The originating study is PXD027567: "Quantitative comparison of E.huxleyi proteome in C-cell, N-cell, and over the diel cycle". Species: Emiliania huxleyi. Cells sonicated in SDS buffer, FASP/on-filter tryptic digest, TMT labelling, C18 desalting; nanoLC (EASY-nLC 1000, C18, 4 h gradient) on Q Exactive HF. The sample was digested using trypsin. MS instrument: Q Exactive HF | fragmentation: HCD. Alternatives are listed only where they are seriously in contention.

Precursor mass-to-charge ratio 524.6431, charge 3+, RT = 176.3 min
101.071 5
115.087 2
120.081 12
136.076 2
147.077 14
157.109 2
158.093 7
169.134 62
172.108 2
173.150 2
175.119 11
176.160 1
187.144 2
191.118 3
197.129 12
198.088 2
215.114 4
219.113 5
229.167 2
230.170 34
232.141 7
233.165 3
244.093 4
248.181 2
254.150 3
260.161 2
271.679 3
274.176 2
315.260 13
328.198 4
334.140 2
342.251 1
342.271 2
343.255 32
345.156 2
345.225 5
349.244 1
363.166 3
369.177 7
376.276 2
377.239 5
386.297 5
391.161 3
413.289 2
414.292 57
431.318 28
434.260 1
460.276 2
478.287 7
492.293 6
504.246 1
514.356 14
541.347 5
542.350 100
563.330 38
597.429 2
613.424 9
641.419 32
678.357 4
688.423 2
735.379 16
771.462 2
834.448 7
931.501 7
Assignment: [TMT6plex]-IAQVPVGDAFLGR, very high, 99%
PTMs: a TMT 6/10/11-plex tag on the N-terminus; Precursor mass error: +2.6 ppm; Intensity explained: 83%; Cleavages seen: 12 of 12; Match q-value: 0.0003; From protein: ATP synthase subunit alpha, chloroplastic (atpA, Q4G397); Protein positions: 95-107; Observed mass: 1570.907 Da
Ions assigned:
101.071  Q immonium
120.081  F immonium
157.109  y1-H2O
158.093  y1-NH3
169.134  int(VP-CO)
175.119  y1
191.118  int(AF-CO)
197.129  int(VP)
215.114  y2-NH3
219.113  int(AF)
230.170  cleaved tag
232.141  y2
244.093  int(GDA)
254.150  int(PVG)
315.260  a1
328.198  y3-NH3
334.140  int(DAF)
343.255  b1
345.225  y3
369.177  int(PVGD)
386.297  a2
391.161  int(GDAF)
414.292  b2
492.293  y4
514.356  a3
542.350  b3
563.330  y5
613.424  a4
641.419  b4
678.357  y6
735.379  y7
834.448  y8
931.501  y9